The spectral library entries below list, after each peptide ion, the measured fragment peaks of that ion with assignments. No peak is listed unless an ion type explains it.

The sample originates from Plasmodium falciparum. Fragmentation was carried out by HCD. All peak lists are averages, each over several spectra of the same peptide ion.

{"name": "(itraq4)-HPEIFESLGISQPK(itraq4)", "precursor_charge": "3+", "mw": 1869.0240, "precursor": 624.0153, "moz": [110.071, 145.109, 227.102, 282.168, 291.215, 346.140, 364.150, 370.257, 388.268, 478.778, 483.743, 492.749, 498.316, 499.299, 508.263, 603.359, 604.370, 716.442, 773.464, 897.456, 966.482, 984.488], "i": [10, 15, 4, 12, 51, 3, 3, 8, 100, 6, 5, 3, 6, 14, 12, 25, 18, 4, 14, 5, 9, 3], "assignment": ["Imm-H", "intact tag", "int. PE", "b1", "y1", "int. FES-H2O", "int. FES", "y2-H2O", "y2", "y8-NH3++", "b7-H2O++", "b7++", "y3-H2O", "y3-NH3", "b3", "y4", "y4 isotope", "y5", "y6", "b6", "b7-H2O", "b7"]}
Certainty: very strong, 99%

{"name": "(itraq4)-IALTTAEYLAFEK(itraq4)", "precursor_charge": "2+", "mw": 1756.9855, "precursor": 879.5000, "moz": [136.076, 145.108, 173.092, 185.129, 197.129, 201.087, 215.140, 230.198, 258.193, 291.216, 293.114, 301.237, 364.151, 402.248, 414.321, 420.259, 442.316, 515.369, 525.353, 543.364, 567.327, 620.356, 626.402, 638.365, 644.412, 697.439, 715.448, 751.449, 844.493, 870.498, 914.513, 1043.553, 1114.594, 1215.644, 1316.689, 1500.812], "i": [30, 74, 5, 4, 4, 4, 4, 21, 36, 100, 5, 5, 6, 25, 37, 47, 64, 4, 43, 17, 78, 4, 18, 72, 9, 18, 10, 32, 31, 4, 26, 14, 14, 18, 17, 9], "assignment": ["Imm-Y", "intact tag", "int. TA", "int. AL", "int. LT-H2O", "int. AE", "int. LT", "a1", "b1", "y1", "int. EY", "a2", "int. AEY", "y2-H2O", "a3", "y2", "b3", "a4", "b4-H2O", "b4", "y3", "y4-H2O", "b5-H2O", "y4", "b5", "b6-H2O", "b6", "y5", "b7", "precursor-H2O++", "y6", "y7", "y8", "y9", "y10", "y12"]}
Certainty: very strong, 99%